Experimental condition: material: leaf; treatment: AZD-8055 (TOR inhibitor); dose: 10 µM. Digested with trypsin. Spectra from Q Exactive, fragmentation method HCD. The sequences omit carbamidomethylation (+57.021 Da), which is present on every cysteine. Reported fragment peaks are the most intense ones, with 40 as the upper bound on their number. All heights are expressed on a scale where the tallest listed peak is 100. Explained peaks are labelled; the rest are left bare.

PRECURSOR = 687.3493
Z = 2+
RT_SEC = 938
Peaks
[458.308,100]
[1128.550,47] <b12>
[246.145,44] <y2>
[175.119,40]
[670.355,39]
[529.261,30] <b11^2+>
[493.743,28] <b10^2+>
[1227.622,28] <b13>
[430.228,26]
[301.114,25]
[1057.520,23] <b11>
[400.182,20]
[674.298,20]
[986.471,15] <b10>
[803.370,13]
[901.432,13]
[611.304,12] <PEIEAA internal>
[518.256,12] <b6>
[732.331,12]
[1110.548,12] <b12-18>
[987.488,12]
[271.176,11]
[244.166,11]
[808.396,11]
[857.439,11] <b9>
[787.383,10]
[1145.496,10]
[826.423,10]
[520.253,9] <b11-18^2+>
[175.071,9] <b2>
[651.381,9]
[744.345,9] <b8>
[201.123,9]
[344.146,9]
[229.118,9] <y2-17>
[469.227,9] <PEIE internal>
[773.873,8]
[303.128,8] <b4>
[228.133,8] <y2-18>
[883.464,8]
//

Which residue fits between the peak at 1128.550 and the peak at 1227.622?
The observed gap, 99.072, agrees with the residue mass of valine (V), 99.068.

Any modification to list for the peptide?
Modifications to report: none.

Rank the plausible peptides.
SSGASKPEIEAAVQ (near certain)

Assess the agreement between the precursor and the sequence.
Referenced to the computed m/z of 687.3490, the error is +0.5 ppm.

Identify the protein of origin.
glycine--tRNA ligase (LOC104240647, A0A1U7XSA6, Nicotiana sylvestris), residues 71 to 84 (not unique: other genes encoding it, 2).

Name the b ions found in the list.
b2, b4, b6, b8, b9, b10, b11, b12 and b13.